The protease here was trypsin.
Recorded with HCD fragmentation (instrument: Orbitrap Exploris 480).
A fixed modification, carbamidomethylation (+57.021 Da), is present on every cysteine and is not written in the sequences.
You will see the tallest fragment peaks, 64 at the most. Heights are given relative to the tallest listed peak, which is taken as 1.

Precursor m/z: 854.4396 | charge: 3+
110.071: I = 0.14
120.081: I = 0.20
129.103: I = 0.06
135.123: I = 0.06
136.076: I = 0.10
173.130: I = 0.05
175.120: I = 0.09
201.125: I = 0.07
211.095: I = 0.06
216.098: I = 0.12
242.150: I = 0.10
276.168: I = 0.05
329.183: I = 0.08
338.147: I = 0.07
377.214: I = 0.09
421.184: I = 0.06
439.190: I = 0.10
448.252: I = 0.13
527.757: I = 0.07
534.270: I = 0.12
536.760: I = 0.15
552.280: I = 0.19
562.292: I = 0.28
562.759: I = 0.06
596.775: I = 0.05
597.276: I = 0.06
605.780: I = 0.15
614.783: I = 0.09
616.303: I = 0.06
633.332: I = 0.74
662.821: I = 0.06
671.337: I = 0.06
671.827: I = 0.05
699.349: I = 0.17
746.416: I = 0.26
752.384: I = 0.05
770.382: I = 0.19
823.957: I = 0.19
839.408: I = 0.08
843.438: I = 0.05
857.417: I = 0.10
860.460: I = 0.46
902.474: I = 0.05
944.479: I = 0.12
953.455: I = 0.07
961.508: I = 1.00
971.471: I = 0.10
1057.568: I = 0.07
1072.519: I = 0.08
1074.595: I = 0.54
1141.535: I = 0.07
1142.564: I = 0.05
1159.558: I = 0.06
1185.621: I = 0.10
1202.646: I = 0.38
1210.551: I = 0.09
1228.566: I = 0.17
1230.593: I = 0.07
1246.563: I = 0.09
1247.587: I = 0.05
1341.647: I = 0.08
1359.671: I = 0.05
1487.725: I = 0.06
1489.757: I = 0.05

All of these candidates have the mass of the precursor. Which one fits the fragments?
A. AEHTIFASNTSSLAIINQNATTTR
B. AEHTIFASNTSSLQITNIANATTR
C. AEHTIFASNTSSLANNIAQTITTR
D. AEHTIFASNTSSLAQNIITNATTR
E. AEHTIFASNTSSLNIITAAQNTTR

Best fit: B

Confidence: confident
Assigned peaks: imm(H) 110.071; imm(F) 120.081; SL-CO internal 173.130; y1 175.120; SL internal 201.125; b4-H2O++ 211.095; NT internal 216.098; LQ internal 242.150; y2 276.168; SLQ internal 329.183; b3 338.147; y3 377.214; b4-H2O 421.184; b4 439.190; y4 448.252; b10-H2O++ 527.757; b5-H2O 534.270; b10++ 536.760; b5 552.280; y5 562.292; b12-H2O++ 614.783; y6-NH3 616.303; y6 633.332; b13-H2O++ 671.337; b13-NH3++ 671.827; b6 699.349; y7 746.416; b7-H2O 752.384; b7 770.382; b8-H2O 839.408; y8-NH3 843.438; b8 857.417; y8 860.460; y9-NH3 944.479; b9-H2O 953.455; y9 961.508; b9 971.471; y10-NH3 1057.568; b10 1072.519; y10 1074.595; b11-H2O 1141.535; b11 1159.558; y11-NH3 1185.621; y11 1202.646; b12-H2O 1228.566; b12 1246.563; b13-H2O 1341.647; b13 1359.671; b14 1487.725